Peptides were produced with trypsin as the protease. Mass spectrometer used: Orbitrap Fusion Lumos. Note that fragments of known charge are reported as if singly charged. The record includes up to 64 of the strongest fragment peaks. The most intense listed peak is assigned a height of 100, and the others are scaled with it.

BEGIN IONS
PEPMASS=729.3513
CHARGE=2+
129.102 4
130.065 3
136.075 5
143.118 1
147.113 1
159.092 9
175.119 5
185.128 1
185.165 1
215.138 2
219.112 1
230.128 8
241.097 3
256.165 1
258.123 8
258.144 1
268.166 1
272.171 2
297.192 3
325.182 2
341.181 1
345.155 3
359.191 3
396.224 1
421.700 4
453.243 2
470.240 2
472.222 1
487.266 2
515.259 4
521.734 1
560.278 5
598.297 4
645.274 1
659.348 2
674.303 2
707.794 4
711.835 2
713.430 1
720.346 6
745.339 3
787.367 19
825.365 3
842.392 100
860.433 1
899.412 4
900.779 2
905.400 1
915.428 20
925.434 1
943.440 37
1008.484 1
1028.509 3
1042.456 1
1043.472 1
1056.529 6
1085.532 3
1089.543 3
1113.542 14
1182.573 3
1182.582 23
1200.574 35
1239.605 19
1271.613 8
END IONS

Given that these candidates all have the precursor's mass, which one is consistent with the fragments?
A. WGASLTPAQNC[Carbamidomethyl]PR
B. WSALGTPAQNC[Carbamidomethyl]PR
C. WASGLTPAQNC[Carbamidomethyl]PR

Option: C; peptide: WASGLTPAQNC[Carbamidomethyl]PR.

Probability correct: 0.99
Matched peaks: 175.119 [y1], 272.171 [y2], 674.303 [y5], 745.339 [y6], 842.392 [y7], 421.700 [y7++], 943.440 [y8], 472.222 [y8++], 1056.529 [y9], 1113.542 [y10], 1200.574 [y11], 1271.613 [y12], 258.123 [b2], 345.155 [b3], 515.259 [b5], 825.365 [y7-NH3], 925.434 [y8-H2O], 1182.573 [y11-H2O], 598.297 [b6-H2O], 1008.484 [b10-H2O], 230.128 [a2], 487.266 [a5], 720.346 [parent-H2O++], 215.138 [int LT], 258.144 [int SGL], 359.191 [int SGLT], 159.092 [imm W]